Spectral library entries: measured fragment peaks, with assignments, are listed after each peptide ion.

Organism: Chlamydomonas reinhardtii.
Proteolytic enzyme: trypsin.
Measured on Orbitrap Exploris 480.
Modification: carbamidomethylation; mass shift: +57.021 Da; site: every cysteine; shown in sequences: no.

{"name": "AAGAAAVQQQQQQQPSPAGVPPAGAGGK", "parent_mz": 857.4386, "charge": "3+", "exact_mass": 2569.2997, "mz": [199.072, 200.104, 210.026, 226.120, 240.099, 257.126, 260.197, 271.141, 272.198, 284.162, 287.100, 297.193, 300.156, 312.156, 325.188, 327.684, 342.178, 368.158, 369.178, 375.225, 385.222, 394.210, 400.184, 413.216, 441.247, 471.221, 483.220, 489.267, 489.772, 501.269, 509.275, 512.285, 526.264, 527.151, 546.288, 557.308, 558.292, 569.222, 580.238, 581.223, 586.246, 598.247, 624.276, 636.349, 640.235, 640.340, 641.298, 654.359, 659.376, 671.372, 682.306, 699.334, 711.271, 711.338, 730.411, 768.408, 810.450, 813.447, 839.354, 839.433, 840.412, 978.540, 1024.519, 1162.623], "I": [44, 48, 65, 70, 57, 68, 189, 66, 59, 74, 67, 73, 41, 172, 66, 41, 80, 111, 99, 67, 50, 46, 185, 138, 55, 48, 45, 52, 66, 53, 43, 97, 49, 94, 114, 81, 111, 53, 52, 51, 205, 370, 53, 53, 84, 44, 48, 999, 46, 85, 43, 80, 68, 43, 185, 74, 63, 69, 41, 77, 102, 219, 57, 227], "ann": ["", "b3", "", "int PAG", "", "int AGAG", "", "b4", "", "", "", "", "", "", "int PAGV", "y8++", "b5", "", "", "", "a6", "int PPAGA", "", "b6", "y11++", "", "", "", "y12++", "", "int PSPAGV", "b7", "", "", "", "y7", "", "", "", "", "", "", "", "", "", "b8", "", "y8", "", "", "", "", "", "", "", "b9", "y10", "", "", "", "", "y12", "b11", "y14"]}
Match confidence: 99%

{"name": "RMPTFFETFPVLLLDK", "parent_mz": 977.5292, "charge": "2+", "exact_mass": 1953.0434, "mz": [226.119, 227.176, 244.130, 245.114, 260.154, 262.140, 288.149, 303.214, 310.213, 330.148, 342.203, 357.213, 375.224, 395.304, 423.297, 455.286, 488.308, 496.736, 505.743, 570.271, 579.276, 601.393, 618.796, 622.288, 627.803, 633.319, 651.406, 663.344, 677.338, 733.880, 780.387, 790.422, 797.514, 909.431, 944.583, 953.615, 955.521, 968.530, 969.021, 982.485, 992.466, 1010.478, 1045.633, 1100.683, 1113.525, 1129.551, 1139.541, 1140.526, 1157.546, 1201.736, 1325.672, 1330.772, 1353.667, 1438.756, 1449.725, 1466.751, 1477.840, 1551.840, 1579.835, 1664.930, 1666.910, 1692.922, 1807.947, 1825.948], "I": [56, 104, 72, 38, 40, 634, 75, 142, 236, 48, 43, 37, 488, 43, 97, 47, 414, 147, 121, 361, 167, 258, 49, 43, 373, 85, 82, 51, 235, 230, 100, 110, 267, 203, 39, 220, 40, 73, 206, 44, 156, 317, 47, 88, 59, 232, 69, 58, 999, 95, 237, 94, 719, 240, 37, 585, 111, 241, 435, 158, 63, 241, 274, 63], "ann": ["", "int LL", "y2-H2O", "y2-NH3", "a2", "y2", "b2", "", "int PVL", "int MPT", "int LLD", "y3-H2O", "y3", "", "int PVLL", "int LLLD", "y4", "b8-H2O++", "b8++", "b9-H2O++", "b9++", "y5", "b10-H2O++", "int PTFFE", "b10++", "b5", "int PVLLLD", "", "b11++", "b12++", "b6", "b13++", "y7", "b7", "y8", "", "", "parent-H2O++", "parent-NH3++", "a8", "b8-H2O", "b8", "y9", "", "", "a9", "b9-H2O", "b9-NH3", "b9", "", "a11", "", "b11", "a12", "b12-NH3", "b12", "", "y13-H2O", "b13", "a14", "y14", "b14", "b15", ""]}
Match confidence: 99%

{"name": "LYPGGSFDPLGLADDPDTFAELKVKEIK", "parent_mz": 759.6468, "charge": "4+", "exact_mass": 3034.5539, "mz": [211.145, 212.103, 213.087, 242.150, 249.160, 260.197, 268.166, 275.114, 277.155, 281.125, 299.136, 302.098, 314.135, 329.646, 371.230, 389.241, 400.163, 414.699, 418.211, 428.193, 446.204, 472.205, 497.214, 515.226, 543.220, 561.231, 629.840, 630.343, 653.393, 654.642, 658.283, 682.343, 682.416, 686.377, 686.882, 734.071, 750.428, 771.371, 810.379, 816.947, 828.390, 837.369, 838.383, 874.461, 909.979, 920.480, 920.812, 934.438, 941.471, 966.521, 981.464, 986.630, 995.034, 1052.080, 1057.669, 1100.100, 1104.542, 1188.572, 1204.731, 1242.558, 1258.676, 1305.782, 1371.769, 1517.863], "I": [52, 77, 90, 42, 524, 277, 87, 39, 164, 46, 68, 60, 45, 167, 89, 50, 38, 89, 38, 53, 61, 39, 69, 67, 140, 999, 42, 48, 100, 65, 107, 55, 62, 34, 36, 46, 43, 91, 54, 156, 289, 79, 38, 258, 332, 45, 105, 35, 96, 97, 64, 69, 392, 43, 121, 89, 112, 32, 54, 44, 66, 59, 41, 142], "ann": ["int PL", "int PGG", "int DP", "int GLA", "a2", "y2", "int PLG", "", "b2", "", "int PGGS", "int ADD", "int PDT", "", "y3-H2O", "y3", "", "", "", "", "int PGGSF", "", "", "", "", "int PGGSFD", "", "", "y11++", "", "", "", "", "", "", "", "y13-H2O++", "", "", "y14++", "", "", "", "y15++", "y16++", "y26+++", "y26+++ isotope", "b9", "", "y17++", "", "y8", "y18++", "", "y9", "y20++", "b11", "", "y10", "", "", "y11", "", "y13"]}
Match confidence: 99%

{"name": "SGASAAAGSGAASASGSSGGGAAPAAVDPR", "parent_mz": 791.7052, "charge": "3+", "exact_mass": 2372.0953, "mz": [169.098, 175.120, 199.054, 210.026, 212.104, 213.070, 216.099, 240.135, 243.135, 267.110, 269.125, 272.172, 277.069, 285.121, 298.140, 330.142, 336.069, 356.158, 363.202, 364.101, 374.169, 385.174, 409.183, 411.224, 415.113, 417.212, 427.193, 429.235, 440.161, 445.203, 454.230, 484.216, 486.148, 498.229, 504.158, 557.309, 573.264, 597.234, 615.190, 615.247, 633.202, 642.286, 660.298, 661.236, 679.244, 682.291, 710.315, 714.319, 717.318, 725.395, 725.474, 728.330, 738.895, 774.322, 775.363, 777.306, 788.352, 796.431, 859.392, 867.474, 924.495, 981.516, 1038.535, 1125.565], "I": [32, 44, 11, 18, 13, 14, 15, 16, 15, 13, 12, 437, 27, 22, 34, 11, 15, 30, 13, 21, 24, 13, 13, 11, 11, 11, 37, 130, 14, 32, 35, 13, 11, 17, 29, 14, 16, 15, 11, 31, 15, 14, 11, 24, 45, 13, 12, 19, 11, 201, 11, 999, 17, 27, 12, 15, 17, 61, 12, 22, 24, 24, 35, 12], "ann": ["", "y1", "", "", "", "", "b3", "int AAP", "", "", "", "y2", "", "b4-H2O", "", "", "", "b5-H2O", "y7++", "", "b5", "", "", "", "", "a6", "b6-H2O", "", "", "b6", "int PAAVD", "", "", "b7-H2O", "", "y5", "b8", "", "", "", "", "b9-H2O", "b9", "", "", "", "", "", "b10", "y7", "", "", "", "", "", "", "b11", "y8", "b12", "y9", "y10", "y11", "y12", "y13"]}
Match confidence: 99%